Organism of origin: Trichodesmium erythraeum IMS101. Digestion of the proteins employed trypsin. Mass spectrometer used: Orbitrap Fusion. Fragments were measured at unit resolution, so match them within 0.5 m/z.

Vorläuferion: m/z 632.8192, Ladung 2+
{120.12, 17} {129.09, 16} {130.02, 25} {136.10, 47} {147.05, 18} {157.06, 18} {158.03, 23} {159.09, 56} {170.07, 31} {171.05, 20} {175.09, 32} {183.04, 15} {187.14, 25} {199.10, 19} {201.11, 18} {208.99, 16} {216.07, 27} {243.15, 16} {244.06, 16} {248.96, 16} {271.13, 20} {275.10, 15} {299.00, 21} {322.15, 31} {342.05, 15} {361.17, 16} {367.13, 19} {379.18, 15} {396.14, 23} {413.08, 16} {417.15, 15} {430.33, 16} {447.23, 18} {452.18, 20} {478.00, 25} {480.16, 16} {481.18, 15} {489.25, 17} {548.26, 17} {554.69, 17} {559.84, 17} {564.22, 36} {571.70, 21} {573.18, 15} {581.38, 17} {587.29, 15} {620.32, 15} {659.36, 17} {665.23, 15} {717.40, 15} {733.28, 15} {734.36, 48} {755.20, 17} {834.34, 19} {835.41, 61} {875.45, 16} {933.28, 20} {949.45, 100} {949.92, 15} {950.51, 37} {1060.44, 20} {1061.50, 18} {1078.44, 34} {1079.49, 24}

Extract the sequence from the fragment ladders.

The neutral mass calculated from the precursor m/z 632.8192 and charge 2+ is 1263.624 Da.

Series: y; read from: C-terminus; start: water plus a proton (19.018):
y1 175.09: +156.07 = R
y2 322.15: +147.06 = F
y4 564.22: +242.07 = maybe E + L/I, or K/Q + N; order not shown
y6 734.36: +170.14 = maybe A + V, or G + L/I; order not shown
y7 835.41: +101.05 = T
y8 949.45: +114.04 = N
y9 1078.44: +128.99 = E
Delta mass, final y ion to intact peptide (MH+): 186.19 = W

So far the sequence reads WENT<170.14><242.07>FR, with masses in place of the unread parts.

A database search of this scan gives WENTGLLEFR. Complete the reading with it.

170.14: GL, 170.106 by calculation
242.07: LE, 242.127 by calculation
The whole peptide comes to 1263.625 Da, against 1263.624 measured.

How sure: near certain, 99%
Peak annotations:
175.09: y1 +R
322.15: y2 +F
564.22: y4 +LE
734.36: y6 +GL
835.41: y7 +T
949.45: y8 +N
1078.44: y9 +E
157.06: y1-H2O
158.03: y1-NH3
659.36: y5-H2O
413.08: b3-NH3
120.12: F immonium
1079.49: y9 isotope